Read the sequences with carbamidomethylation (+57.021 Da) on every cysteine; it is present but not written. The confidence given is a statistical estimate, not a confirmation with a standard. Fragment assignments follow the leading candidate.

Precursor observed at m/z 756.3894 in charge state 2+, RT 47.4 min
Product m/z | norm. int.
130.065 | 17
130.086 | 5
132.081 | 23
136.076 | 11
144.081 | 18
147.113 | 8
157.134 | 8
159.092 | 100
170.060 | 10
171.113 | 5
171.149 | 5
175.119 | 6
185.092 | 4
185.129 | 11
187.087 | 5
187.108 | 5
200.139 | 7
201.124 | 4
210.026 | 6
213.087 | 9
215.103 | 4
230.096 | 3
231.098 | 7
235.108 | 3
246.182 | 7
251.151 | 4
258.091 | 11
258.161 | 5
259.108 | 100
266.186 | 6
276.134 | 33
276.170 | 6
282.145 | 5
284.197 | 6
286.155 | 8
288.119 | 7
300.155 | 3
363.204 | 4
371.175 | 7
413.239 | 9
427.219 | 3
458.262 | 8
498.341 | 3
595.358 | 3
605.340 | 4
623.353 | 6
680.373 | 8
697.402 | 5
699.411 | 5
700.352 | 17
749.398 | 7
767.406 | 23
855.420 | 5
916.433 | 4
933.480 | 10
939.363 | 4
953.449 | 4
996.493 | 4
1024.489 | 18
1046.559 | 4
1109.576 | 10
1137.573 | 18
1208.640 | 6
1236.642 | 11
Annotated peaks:
276.134	y2
185.129	b2
284.197	b3
623.353	b6
680.373	b7
767.406	b8
1024.489	b10
1137.573	b11
1236.642	b12
266.186	b3-H2O
605.340	b6-H2O
749.398	b8-H2O
157.134	a2
595.358	a6
996.493	a10
1109.576	a11
1208.640	a12
371.175	int PCL
159.092	immonium W
Rank 1: LAVTTHGSPCLVWA
How sure: 0.99
Alternative assignments: none
PTMs: only the fixed ones
Formula: C68H106N18O19S
Calculated monoisotopic mass: 1510.7602 Da
Explained intensity: 41%
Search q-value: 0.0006
Protein match: Prothrombin (F2, F7BFJ1)
Measured neutral mass: 1510.764 Da
Peptide ends: one end was not made by the enzyme
Order not shown by the fragments: L1-A2, T4-H6, P9-C10, W13-A14

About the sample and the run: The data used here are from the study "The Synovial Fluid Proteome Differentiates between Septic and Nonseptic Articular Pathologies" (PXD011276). The analysed material came from Equus caballus. Sample details: material: synovial fluid; health: osteoarthritis; extract: ProteoMiner low-abundance protein enrichment, on-bead tryptic digest. Digestion protease: trypsin. Acquisition instrument: Q Exactive.